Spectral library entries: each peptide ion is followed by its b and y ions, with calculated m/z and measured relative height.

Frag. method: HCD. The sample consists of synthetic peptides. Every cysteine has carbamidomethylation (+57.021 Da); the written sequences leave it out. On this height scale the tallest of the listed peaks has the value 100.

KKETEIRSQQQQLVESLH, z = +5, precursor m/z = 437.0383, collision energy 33
129.102[26] = b2++
156.077[100] = y1
257.197[3] = b2
269.161[10] = y2
292.656[1] = y5++
308.669[1] = b5++
324.854[1] = b8+++
356.193[10] = y3
365.211[1] = b6++
367.540[4] = b9+++
386.240[1] = b3
410.226[14] = b10+++
413.227[1] = y7++
443.261[3] = b7++
452.913[5] = b11+++
477.256[1] = y8++
485.235[19] = y4
486.777[2] = b8++
495.599[2] = b12+++
533.293[1] = b13+++
550.807[21] = b9++
584.304[10] = y5
599.315[5] = y15+++
614.836[27] = b10++
616.330[3] = b5
678.865[12] = b11++
697.388[1] = y6
729.414[1] = b6
742.894[5] = b12++
799.436[1] = b13++
1228.664[1] = b10

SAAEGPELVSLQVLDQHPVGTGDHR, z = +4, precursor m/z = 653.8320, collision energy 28
159.076[32] = b2
175.119[9] = y1
230.114[20] = b3
312.178[65] = y2
359.156[16] = b4
416.178[6] = b5
419.712[5] = y8++
477.576[4] = y13+++
484.226[4] = y4
488.241[8] = y9++
520.262[10] = y14+++
552.271[15] = y10++
557.957[4] = y15+++
586.968[3] = y16+++
609.784[37] = y11++
619.990[4] = y17+++
642.273[20] = b7
666.326[99] = y12++
715.860[100] = y13++
733.050[15] = y20+++
741.364[5] = y7
752.057[9] = y21+++
755.357[34] = b8
779.890[62] = y14++
813.403[4] = b24+++
818.751[6] = y23+++
836.432[37] = y15++
838.417[40] = y8
842.430[5] = y24+++
854.425[15] = b9
879.948[82] = y16++
887.952[7] = b17++
929.482[19] = y17++
941.457[10] = b10
975.476[6] = y9
986.013[7] = b19++
986.024[7] = y18++
1103.534[3] = y10
1182.600[7] = b12

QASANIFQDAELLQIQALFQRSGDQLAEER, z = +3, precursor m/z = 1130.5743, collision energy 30
175.119[18] = y1
200.103[20] = b2
287.135[13] = b3
304.162[23] = y2
433.204[2] = y3
472.215[12] = b5
504.241[5] = y4
580.786[1] = y10++
585.299[6] = b6
617.325[2] = y5
644.816[2] = y11++
718.350[6] = y12++
732.367[2] = b7
745.384[49] = y6
774.892[4] = y13++
810.410[5] = y14++
860.411[2] = y7
860.426[2] = b8
874.440[10] = y15++
917.432[3] = y8
930.982[13] = y16++
995.011[18] = y17++
1004.464[5] = y9
1051.553[20] = y18++
1108.095[23] = y19++
1160.565[2] = y10
1172.616[20] = y20++
1208.135[54] = y21++
1265.648[45] = y22++
1265.656[45] = b23++
1288.617[1] = b12
1288.624[1] = y11
1329.678[38] = y23++
1387.199[2] = b25++
1403.212[100] = y24++
1459.754[18] = y25++
1516.775[15] = y26++
1552.294[6] = y27++
1595.810[11] = y28++
1631.329[2] = y29++

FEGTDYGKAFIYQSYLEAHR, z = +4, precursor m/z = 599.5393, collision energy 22
175.119[2] = y1
277.118[31] = b2
312.178[2] = y2
313.174[2] = y5++
334.140[1] = b3
383.215[3] = y3
394.706[2] = y6++
438.222[3] = y7++
502.251[2] = y8++
512.258[9] = y4
542.619[6] = y13+++
550.214[3] = b5
558.753[1] = b10++
561.626[2] = y14+++
583.783[3] = y9++
615.295[2] = b11++
615.981[11] = y15+++
625.342[10] = y5
640.325[2] = y10++
654.323[3] = y16+++
688.006[3] = y17+++
707.013[100] = y18+++
713.278[1] = b6
713.859[2] = y11++
749.378[3] = y12++
750.027[21] = y19+++
760.856[2] = b13++
788.405[3] = y6
804.372[3] = b14++
813.425[2] = y13++
841.936[3] = y14++
875.437[6] = y7
1116.500[1] = b10
1229.584[1] = b11

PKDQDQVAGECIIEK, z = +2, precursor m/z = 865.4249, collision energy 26
147.113[16] = y1
226.155[53] = b2
276.155[45] = y2
341.182[28] = b3
389.239[35] = y3
469.241[12] = b4
502.324[8] = y4
584.267[74] = b5
614.767[14] = b11++
662.354[25] = y5
671.309[15] = b12++
712.326[23] = b6
727.851[8] = b13++
791.397[4] = y6
792.372[35] = b14++
811.394[68] = b7
816.898[44] = y14++
848.418[76] = y7
882.432[47] = b8
919.455[100] = y8
939.453[4] = b9
1018.524[34] = y9
1068.496[21] = b10
1146.582[47] = y10
1228.526[5] = b11
1261.609[23] = y11
1341.610[19] = b12
1389.668[13] = y12
1454.694[25] = b13
1504.695[28] = y13
1583.737[4] = b14

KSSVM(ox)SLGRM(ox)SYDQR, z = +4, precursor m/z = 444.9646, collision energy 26
175.119[6] = y1
216.134[7] = b2
275.139[13] = b5++
303.178[68] = y2
318.655[8] = b6++
381.185[4] = y9+++
402.235[62] = b4
418.204[16] = y3
514.733[100] = y8++
549.270[12] = b5
571.275[20] = y9++
598.792[12] = b11++
614.791[86] = y10++
636.302[20] = b6
668.300[5] = y5
688.308[4] = y11++

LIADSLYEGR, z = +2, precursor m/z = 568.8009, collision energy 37
175.119[11] = y1
227.175[20] = b2
232.140[18] = y2
319.169[1] = y5++
361.183[6] = y3
524.246[20] = y4
637.330[10] = y5
724.362[58] = y6
839.389[21] = y7
910.427[100] = y8
1023.511[9] = y9

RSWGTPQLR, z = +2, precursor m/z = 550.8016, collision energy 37
175.119[100] = y1
244.140[7] = b2
257.161[2] = y4++
288.203[15] = y2
294.648[2] = b5++
343.174[5] = b6++
407.204[2] = b7++
416.262[1] = y3
430.220[5] = b3
463.746[2] = b8++
487.241[10] = b4
513.314[28] = y4
588.289[79] = b5
614.362[7] = y5
671.383[32] = y6
685.342[4] = b6
813.400[47] = b7
857.463[38] = y7
926.484[18] = b8
944.495[58] = y8

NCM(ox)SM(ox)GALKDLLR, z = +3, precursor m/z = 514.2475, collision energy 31
175.119[89] = y1
275.081[29] = b2
288.203[16] = y2
322.708[16] = y5++
379.250[9] = y6++
401.287[24] = y3
422.116[4] = b3
443.279[26] = y8++
516.314[42] = y4
516.797[21] = y9++
560.313[100] = y10++
633.831[80] = y11++
644.409[24] = y5
713.846[20] = y12++
757.493[14] = y6
828.530[4] = y7
885.552[15] = y8
1032.587[4] = y9

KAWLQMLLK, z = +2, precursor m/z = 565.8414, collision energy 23
147.113[34] = y1
200.139[25] = b2
260.197[18] = y2
373.281[5] = y3
379.705[2] = b6++
386.219[13] = b3
436.247[6] = b7++
466.275[5] = y7++
492.789[2] = b8++
499.303[11] = b4
504.321[9] = y4
627.361[8] = b5
632.380[19] = y5
745.464[28] = y6
758.402[15] = b6
871.486[29] = b7
931.543[80] = y7
984.570[40] = b8
1002.581[100] = y8

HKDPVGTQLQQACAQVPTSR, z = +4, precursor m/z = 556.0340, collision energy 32
175.119[7] = y1
230.629[13] = y4++
363.199[7] = y3
368.865[7] = b10+++
381.188[5] = b3
411.551[5] = b11+++
432.222[9] = b8++
435.230[5] = b12+++
460.251[100] = y4
488.764[11] = b9++
552.793[19] = b10++
559.320[23] = y5
616.823[20] = b11++
652.341[19] = b12++
687.378[16] = y6
732.357[12] = b13++
758.416[17] = y7
767.875[11] = b14++
831.904[11] = b15++
918.446[13] = y8
976.521[3] = b9

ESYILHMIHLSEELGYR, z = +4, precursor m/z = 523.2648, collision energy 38
169.595[1] = y2++
175.119[27] = y1
198.106[1] = y3++
217.082[5] = b2
254.648[1] = y4++
338.182[16] = y2
380.145[1] = b3
395.204[100] = y3
495.582[3] = y12+++
508.288[27] = y4
552.278[3] = y9++
619.324[7] = b10++
637.330[10] = y5
654.336[5] = y16+++
674.340[3] = y11++
727.361[1] = b12++
742.869[4] = y12++
743.372[4] = b6
766.373[8] = y6
799.411[1] = y13++
853.405[22] = y7
966.489[10] = y8
1103.548[8] = y9
1216.632[4] = y10
1347.673[3] = y11